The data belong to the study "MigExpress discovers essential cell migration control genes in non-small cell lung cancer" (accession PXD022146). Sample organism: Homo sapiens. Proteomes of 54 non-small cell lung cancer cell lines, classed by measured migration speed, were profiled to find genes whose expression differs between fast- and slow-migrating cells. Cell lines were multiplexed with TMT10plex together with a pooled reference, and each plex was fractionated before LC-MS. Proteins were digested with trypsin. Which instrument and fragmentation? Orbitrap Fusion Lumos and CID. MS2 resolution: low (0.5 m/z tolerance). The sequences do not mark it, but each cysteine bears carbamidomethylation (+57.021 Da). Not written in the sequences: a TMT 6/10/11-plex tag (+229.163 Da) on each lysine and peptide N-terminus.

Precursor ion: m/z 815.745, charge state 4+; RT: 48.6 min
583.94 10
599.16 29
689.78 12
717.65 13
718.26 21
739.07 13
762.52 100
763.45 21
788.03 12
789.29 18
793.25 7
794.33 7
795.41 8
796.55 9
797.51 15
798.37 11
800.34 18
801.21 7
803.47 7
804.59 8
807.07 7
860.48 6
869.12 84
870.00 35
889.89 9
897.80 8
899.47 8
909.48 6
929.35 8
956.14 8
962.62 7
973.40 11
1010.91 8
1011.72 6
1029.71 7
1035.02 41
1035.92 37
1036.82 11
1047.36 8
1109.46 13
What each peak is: 583.94 is b9^2; 717.65 is b16^3 or y16^3; 762.52 is y10^2; 794.33 is y5-18; 795.41 is y5-17; 796.55 is b5; 899.47 is y6; 909.48 is b6; 962.62 is b7-18; 1109.46 is y8
ID: LNIIIIAEGAIDRNGKPISSSYVK isolated at M+1 (prob. 0.70); or LNIIIIAEGAIDRN[Deamidated]GKPISSSYVK (prob. 0.20)
Protein match: ATP-dependent 6-phosphofructokinase, liver type (PFKL, P17858); Measured neutral mass: 3258.951 Da (M+1 peak)